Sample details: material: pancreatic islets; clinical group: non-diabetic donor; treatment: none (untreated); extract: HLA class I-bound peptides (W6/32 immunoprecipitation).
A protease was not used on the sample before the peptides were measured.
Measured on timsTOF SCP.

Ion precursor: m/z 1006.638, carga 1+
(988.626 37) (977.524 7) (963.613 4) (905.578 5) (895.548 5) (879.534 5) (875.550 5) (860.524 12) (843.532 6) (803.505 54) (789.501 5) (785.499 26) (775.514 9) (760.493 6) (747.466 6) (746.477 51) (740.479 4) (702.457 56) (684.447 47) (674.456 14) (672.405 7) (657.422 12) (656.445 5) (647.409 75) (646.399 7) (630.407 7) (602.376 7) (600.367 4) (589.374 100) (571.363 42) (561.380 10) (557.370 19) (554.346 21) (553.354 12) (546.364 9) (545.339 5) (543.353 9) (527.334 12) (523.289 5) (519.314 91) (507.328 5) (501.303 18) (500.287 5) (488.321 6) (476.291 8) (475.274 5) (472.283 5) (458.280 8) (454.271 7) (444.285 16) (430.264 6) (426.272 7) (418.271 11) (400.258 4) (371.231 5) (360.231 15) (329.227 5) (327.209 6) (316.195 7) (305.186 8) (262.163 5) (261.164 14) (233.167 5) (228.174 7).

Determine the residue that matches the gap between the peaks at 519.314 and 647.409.
The difference is 128.095, which corresponds to lysine (K), residue mass 128.095.

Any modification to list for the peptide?
No, none.

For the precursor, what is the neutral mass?
Neutral mass: 1005.631 Da; formula: (m/z − 1.00728) × 1.

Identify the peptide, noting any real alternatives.
IFVKTLTGK - 99%

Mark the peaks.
{"305.19": "y3", "418.27": "y4", "519.31": "y5", "647.41": "y6", "746.48": "y7", "261.16": "b2", "360.23": "b3", "488.32": "b4", "589.37": "b5", "702.46": "b6", "803.51": "b7", "860.52": "b8", "400.26": "y4-H2O", "501.30": "y5-H2O", "875.55": "y8-H2O", "571.36": "b5-H2O", "684.45": "b6-H2O", "785.50": "b7-H2O", "233.17": "a2", "561.38": "a5", "674.46": "a6", "775.51": "a7", "988.63": "p-H2O", "228.17": "int. VK", "444.29": "int. KTLT", "476.29": "int. FVKT", "262.16": "b2 M+1"}